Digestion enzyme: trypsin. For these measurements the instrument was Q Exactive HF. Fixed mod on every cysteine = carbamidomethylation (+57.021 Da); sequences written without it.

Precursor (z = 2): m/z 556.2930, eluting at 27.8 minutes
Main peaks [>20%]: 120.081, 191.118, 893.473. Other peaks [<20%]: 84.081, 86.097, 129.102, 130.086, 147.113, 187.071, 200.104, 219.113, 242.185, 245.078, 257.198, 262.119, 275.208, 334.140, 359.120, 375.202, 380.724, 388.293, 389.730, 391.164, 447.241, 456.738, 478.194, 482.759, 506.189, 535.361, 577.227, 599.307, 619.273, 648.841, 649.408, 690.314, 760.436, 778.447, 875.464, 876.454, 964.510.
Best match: FADENFKLK [probable]
Monoisotopic mass: 1110.5710 Da
Mass error: +0.4 ppm
Bond coverage: 7 of 8
Fragment ions:
immonium K-NH3: 84.081
immonium L/I: 86.097
immonium F: 120.081
y1-H2O: 129.102
y1-NH3: 130.086
y1: 147.113
int AD: 187.071
a2: 191.118
b2: 219.113
y2-H2O: 242.185
int DE: 245.078
int NF: 262.119
b3: 334.140
int DEN: 359.120
y6-H2O++: 380.724
y3: 388.293
y6++: 389.730
int ENF: 391.164
y7++: 447.241
y8++: 482.759
int DENF: 506.189
y4: 535.361
b5: 577.227
y5: 649.408
y6-H2O: 760.436
y6: 778.447
y7-H2O: 875.464
y7-NH3: 876.454
y7: 893.473
y8: 964.510